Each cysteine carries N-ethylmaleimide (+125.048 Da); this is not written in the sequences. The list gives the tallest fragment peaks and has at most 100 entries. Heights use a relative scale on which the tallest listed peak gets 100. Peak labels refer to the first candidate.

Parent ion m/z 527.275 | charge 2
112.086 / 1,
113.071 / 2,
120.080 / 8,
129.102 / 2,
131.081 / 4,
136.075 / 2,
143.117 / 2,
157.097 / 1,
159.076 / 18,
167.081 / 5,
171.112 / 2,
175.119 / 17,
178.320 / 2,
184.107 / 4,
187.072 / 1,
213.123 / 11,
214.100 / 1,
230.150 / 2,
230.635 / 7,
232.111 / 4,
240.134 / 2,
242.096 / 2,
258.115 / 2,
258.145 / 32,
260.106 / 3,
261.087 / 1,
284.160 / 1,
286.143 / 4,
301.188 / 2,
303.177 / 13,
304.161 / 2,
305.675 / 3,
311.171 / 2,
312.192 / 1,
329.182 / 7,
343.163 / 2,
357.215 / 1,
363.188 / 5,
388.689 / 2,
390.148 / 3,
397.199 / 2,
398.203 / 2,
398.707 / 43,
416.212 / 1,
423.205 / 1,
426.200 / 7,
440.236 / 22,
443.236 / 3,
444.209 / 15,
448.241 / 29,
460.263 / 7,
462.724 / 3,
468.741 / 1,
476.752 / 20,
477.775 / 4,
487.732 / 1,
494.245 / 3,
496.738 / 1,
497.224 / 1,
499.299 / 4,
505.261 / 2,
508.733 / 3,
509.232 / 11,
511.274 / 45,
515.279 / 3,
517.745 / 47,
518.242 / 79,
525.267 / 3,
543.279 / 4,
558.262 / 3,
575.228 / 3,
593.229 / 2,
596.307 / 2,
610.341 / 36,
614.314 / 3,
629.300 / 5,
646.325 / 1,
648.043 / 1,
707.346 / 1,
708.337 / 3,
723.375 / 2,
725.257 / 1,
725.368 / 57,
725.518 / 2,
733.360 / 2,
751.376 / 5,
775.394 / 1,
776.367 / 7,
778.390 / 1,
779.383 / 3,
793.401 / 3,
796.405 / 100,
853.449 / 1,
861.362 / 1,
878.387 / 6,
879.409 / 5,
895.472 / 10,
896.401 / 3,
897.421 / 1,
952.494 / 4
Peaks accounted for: {"175.119": "y1 +R", "303.177": "y2 +Q", "440.236": "y3 +H", "511.274": "y4 +A", "610.341": "y5 +V", "305.675": "y5++", "725.368": "y6 +D", "363.188": "y6++", "796.405": "y7 +A", "398.707": "y7++", "895.472": "y8 +V", "448.241": "y8++", "952.494": "y9 +G", "476.752": "y9++", "159.076": "b2 +TG", "258.145": "b3 +V", "329.182": "b4 +A", "444.209": "b5 +D", "543.279": "b6 +V", "614.314": "b7 +A", "751.376": "b8 +H", "423.205": "y3-NH3", "494.245": "y4-NH3", "708.337": "y6-NH3", "778.390": "y7-H2O", "779.383": "y7-NH3", "240.134": "b3-H2O", "311.171": "b4-H2O", "426.200": "b5-H2O", "525.267": "b6-H2O", "596.307": "b7-H2O", "733.360": "b8-H2O", "131.081": "a2", "230.150": "a3", "301.188": "a4", "416.212": "a5", "515.279": "a6", "723.375": "a8", "129.102": "int GV-CO", "143.117": "int VA-CO", "157.097": "int GV", "171.112": "int VA", "187.072": "int AD", "343.163": "int GVAD", "112.086": "Imm-R-NH3"}
Peptide candidates: {"TGVADVAHQR": "99%"}
Matched intensity: 65%; Cleavages seen: 9 of 9; Protein match: Eukaryotic translation initiation factor 3 subunit B (PRT1, A0A0K3CEB3); Species: Rhodotorula toruloides; Neutral mass: 1052.535 Da; Residues whose order the peaks leave open: none

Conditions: The study covers Yarrowia lipolytica and Rhodotorula toruloides. Sample conditions: strain: IFO0880; material: cells; method: label-free data-dependent acquisition, Orbitrap Fusion Lumos. enzyme=trypsin. Fragmentation = HCD.